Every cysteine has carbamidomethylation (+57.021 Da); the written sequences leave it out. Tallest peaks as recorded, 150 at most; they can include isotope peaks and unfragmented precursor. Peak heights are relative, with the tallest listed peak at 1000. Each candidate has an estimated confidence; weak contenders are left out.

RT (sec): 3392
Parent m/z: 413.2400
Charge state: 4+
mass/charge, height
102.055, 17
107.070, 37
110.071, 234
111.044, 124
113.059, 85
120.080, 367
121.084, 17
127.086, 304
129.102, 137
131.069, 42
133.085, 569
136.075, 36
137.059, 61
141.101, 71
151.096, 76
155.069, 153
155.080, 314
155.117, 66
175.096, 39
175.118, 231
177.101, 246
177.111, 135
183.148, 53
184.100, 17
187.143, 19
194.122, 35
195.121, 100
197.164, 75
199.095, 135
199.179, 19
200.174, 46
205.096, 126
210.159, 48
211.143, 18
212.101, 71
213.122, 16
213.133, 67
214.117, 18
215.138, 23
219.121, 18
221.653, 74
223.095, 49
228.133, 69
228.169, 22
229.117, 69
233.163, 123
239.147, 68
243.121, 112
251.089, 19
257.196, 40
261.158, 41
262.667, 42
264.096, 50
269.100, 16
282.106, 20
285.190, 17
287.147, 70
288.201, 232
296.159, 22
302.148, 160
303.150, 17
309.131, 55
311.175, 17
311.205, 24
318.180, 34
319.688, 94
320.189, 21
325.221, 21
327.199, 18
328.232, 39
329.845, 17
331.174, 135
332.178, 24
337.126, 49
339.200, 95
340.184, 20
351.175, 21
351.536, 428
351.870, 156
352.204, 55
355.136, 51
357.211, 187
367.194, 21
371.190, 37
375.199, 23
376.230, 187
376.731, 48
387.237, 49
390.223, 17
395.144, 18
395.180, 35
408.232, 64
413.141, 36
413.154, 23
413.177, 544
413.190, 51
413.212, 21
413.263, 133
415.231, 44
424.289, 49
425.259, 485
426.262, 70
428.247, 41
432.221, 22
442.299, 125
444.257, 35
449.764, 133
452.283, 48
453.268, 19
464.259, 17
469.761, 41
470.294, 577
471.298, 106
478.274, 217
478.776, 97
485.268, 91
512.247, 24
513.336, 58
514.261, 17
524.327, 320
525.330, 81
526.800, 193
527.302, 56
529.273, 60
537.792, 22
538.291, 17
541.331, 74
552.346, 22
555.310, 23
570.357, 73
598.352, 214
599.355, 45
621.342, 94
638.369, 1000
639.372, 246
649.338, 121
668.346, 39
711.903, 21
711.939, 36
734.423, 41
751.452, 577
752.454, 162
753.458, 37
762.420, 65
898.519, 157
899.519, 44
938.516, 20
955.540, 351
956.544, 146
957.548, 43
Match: KVEIAGPGFINVHLR
ID confidence: firm
Mods: none | Molecular formula: C76H124N22O19 | Monoisotopic mass: 1648.9413 Da | Bonds covered: 13 of 14 | Source protein: Arginine--tRNA ligase, cytoplasmic (RARS1, P54136) | Location: 153-167 | Organism: Homo sapiens | Residues whose order the peaks leave open: K1-V2
Fragment matches: y_5 (638.369) | b_4 (470.294) | y_6 (751.452) | y_3 (425.259) | y_9+++ (351.536) | immonium F (120.080) | y_8 (955.540) | y_4 (524.327) | int GP (155.080) | int GP-CO (127.086) | y_5 iso1 (639.372) | int GF-CO (177.101) | immonium H (110.071) | y_2 (288.201) | y_1 (175.118) | y_8++ (478.274) | b_6 (598.352) | y_9++ (526.800) | b_3 (357.211) | y_6++ (376.230) | y_6 iso1 (752.454) | int PGF (302.148) | y_7 (898.519) | y_9+++ iso1 (351.870) | y_8 iso1 (956.544) | y_7++ (449.764) | int GF (205.096) | a_4 (442.299) | int FI-CO (233.163) | b_4 iso1 (471.298) | y_8++ iso1 (478.776) | b_3-H2O (339.200) | y_5-NH3 (621.342) | y_5++ (319.688) | y_4 iso1 (525.330) | b_5 (541.331) | a_6 (570.357) | int GPG (212.101) | y_3 iso1 (426.262) | int VE (229.117) | int IN (228.133) | y_3++ (213.133) | y_3-NH3 (408.232) | int PGFIN (529.273) | a_5 (513.336) | y_9++ iso1 (527.302) | y_9+++ iso2 (352.204) | b_4-H2O (452.283) | b_2-H2O (210.159) | y_6++ iso1 (376.731) | a_2 (200.174) | b_6 iso1 (599.355) | int PGFI (415.231) | y_7 iso1 (899.519) | y_8 iso2 (957.548) | y_4++ (262.667) | int FI (261.158) | y_8-NH3++ (469.761) | y_6 iso2 (753.458) | int EIAG (371.190) | int GFI (318.180) | int FIN (375.199) | y_10++ (555.310) | b_2 (228.169) | int GFIN (432.221) | int NVH (351.175) | y_5++ iso1 (320.189) | y_8-NH3 (938.516) | b_3-NH3 (340.184) | b_4-NH3 (453.268) | int NV (214.117) | int INV (327.199) | b_2-NH3 (211.143) | immonium F iso1 (121.084) | int INVH (464.259) | y_5-NH3++ (311.175) | int PGF iso1 (303.150) | immonium E (102.055)

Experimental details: Material from Homo sapiens was analysed. Note that fragmentation was by HCD.